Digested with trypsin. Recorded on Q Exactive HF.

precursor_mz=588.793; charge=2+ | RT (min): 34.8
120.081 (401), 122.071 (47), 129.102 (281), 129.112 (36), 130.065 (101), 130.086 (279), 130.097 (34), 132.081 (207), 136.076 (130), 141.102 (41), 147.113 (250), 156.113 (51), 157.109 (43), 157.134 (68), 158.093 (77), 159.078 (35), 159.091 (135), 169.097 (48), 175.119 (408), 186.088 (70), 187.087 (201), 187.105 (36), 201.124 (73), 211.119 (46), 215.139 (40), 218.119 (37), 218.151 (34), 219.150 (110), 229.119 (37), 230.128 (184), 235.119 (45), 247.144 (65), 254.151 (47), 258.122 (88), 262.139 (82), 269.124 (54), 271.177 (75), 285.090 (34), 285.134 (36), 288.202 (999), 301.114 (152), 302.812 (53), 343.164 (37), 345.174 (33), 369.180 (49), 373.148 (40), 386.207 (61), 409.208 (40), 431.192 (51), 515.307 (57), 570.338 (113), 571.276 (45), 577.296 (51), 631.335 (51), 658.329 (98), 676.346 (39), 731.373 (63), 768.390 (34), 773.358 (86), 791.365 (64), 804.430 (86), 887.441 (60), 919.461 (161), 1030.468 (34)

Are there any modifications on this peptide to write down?
Negative.

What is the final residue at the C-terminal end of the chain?
It is lysine (K).

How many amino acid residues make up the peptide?
10 amino acid residues.

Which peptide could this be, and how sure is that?
AWDARPAFDK
Assignment confidence: 99%

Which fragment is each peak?
* 120.081 = imm. F
* 129.102 = y1-H2O
* 129.112 = imm. R
* 130.086 = y1-NH3
* 147.113 = y1
* 159.091 = imm. W
* 230.128 = a2
* 258.122 = b2
* 262.139 = y2
* 373.148 = b3
* 409.208 = y3
* 431.192 = int PAFD
* 577.296 = y5
* 804.430 = y7
* 919.461 = y8
* 1030.468 = b9

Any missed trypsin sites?
No, none.

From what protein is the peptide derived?
Ribonuclease E (rne, B4ETC0, Proteus mirabilis), residues 1136 to 1145.

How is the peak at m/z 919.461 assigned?
Assignment for m/z 919.461: y8, i.e. the last 8 residues (DARPAFDK), charge 1+.